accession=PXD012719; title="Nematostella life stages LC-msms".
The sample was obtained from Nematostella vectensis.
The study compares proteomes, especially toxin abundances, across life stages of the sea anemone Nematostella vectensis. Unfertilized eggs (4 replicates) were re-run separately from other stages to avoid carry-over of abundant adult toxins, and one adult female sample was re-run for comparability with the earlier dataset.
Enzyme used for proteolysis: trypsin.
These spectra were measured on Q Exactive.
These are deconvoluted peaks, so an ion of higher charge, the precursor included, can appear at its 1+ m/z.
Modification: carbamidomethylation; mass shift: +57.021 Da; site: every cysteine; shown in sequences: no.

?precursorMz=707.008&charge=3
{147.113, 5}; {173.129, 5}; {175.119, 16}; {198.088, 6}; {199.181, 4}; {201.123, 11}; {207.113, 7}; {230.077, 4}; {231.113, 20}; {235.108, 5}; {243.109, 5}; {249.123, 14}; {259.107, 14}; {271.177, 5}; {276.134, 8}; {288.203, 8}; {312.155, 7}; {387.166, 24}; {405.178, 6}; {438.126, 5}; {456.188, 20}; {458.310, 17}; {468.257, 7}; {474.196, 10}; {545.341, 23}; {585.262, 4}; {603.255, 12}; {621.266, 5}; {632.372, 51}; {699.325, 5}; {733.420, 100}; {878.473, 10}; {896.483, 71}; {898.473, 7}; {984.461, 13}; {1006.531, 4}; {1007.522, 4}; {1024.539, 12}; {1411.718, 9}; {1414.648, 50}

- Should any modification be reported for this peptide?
  No, none.

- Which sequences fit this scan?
  1. EFQSFLDNNQYTSSGILR 99%

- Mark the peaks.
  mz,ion
175.119,y1
288.203,y2
458.310,y4
545.341,y5
632.372,y6
733.420,y7
896.483,y8
1024.539,y9
405.178,b3
271.177,y2-NH3
878.473,y8-H2O
1006.531,y9-H2O
1007.522,y9-NH3
259.107,b2-H2O
387.166,b3-H2O
474.196,b4-H2O
621.266,b5-H2O
249.123,a2
207.113,int SF-CO
230.077,int DN
235.108,int SF
243.109,int NQ
276.134,int FQ

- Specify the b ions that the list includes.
  b3.

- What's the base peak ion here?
  m/z 733.420: y7, the last 7 residues (TSSGILR), charge 1+.

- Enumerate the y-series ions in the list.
  y1, y2, y4, y5, y6, y7, y8 and y9.